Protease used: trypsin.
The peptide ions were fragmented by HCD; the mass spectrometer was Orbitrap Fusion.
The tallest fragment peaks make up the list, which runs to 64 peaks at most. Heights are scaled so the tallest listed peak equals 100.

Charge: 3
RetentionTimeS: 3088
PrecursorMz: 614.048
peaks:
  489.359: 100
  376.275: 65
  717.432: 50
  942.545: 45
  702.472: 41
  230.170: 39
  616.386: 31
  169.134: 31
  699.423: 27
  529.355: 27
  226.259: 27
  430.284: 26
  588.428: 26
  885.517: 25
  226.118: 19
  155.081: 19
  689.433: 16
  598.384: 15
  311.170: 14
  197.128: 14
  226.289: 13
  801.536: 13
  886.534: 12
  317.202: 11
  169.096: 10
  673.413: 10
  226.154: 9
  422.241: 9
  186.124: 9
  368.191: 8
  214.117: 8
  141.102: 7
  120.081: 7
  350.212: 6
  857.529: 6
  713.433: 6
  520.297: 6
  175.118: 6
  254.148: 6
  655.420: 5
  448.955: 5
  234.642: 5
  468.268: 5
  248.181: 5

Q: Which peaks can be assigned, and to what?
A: y1 +K[+229.1629] = 376.275 | y2 +L = 489.359 | y3 +V = 588.428 | y4 +N = 702.472 | y5 +V = 801.536 | b1 +[+229.1629]-S = 317.202 | b2 +L = 430.284 | b3 +V = 529.355 | b4 +S = 616.386 | b5 +T = 717.432 | b7 +PA = 885.517 | b8 +G = 942.545 | b5-H2O = 699.423 | a7 = 857.529 | internal PA-CO = 141.102 | internal GP = 155.081 | internal PA = 169.096 | internal PV-CO = 169.134 | internal VN-CO = 186.124 | internal PV = 197.128 | internal VN = 214.117 | internal PAG = 226.118 | internal GPV = 254.148 | internal PVN = 311.170 | internal GPVN = 368.191 | internal PAGPV = 422.241 | whole tag = 230.170

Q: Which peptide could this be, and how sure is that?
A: {"[+229.1629]-SLVSTPAGPVNVLK[+229.1629]": 0.99}

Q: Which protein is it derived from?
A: Msx2-interacting protein (SPEN, Q96T58), residues 2681 to 2694.